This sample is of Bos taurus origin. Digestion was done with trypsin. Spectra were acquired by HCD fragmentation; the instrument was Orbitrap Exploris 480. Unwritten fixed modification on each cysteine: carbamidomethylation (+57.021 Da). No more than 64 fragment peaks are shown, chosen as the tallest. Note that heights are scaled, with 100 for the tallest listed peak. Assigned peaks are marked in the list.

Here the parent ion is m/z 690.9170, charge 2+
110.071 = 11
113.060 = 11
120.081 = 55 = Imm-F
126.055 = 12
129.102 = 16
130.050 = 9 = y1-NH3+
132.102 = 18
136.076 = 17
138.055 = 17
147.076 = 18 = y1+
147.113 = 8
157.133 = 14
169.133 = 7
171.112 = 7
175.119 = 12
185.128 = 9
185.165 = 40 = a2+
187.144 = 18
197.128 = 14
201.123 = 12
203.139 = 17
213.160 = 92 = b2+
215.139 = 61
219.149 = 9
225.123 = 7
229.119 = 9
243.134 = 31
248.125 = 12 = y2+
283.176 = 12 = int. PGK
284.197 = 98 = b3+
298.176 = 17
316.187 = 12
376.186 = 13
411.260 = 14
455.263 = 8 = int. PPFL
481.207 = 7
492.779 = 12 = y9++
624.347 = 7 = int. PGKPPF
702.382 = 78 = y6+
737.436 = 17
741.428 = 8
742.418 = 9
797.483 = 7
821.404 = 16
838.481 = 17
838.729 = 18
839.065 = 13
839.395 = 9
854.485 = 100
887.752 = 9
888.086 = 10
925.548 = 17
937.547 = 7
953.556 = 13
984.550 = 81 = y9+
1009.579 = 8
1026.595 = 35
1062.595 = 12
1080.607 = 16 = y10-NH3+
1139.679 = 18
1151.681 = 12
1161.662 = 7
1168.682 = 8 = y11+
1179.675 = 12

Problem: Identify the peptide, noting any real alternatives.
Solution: VLALPGKPPFLTQ
How sure: 0.99

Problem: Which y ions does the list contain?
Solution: y1, y2, y6, y9 and y11.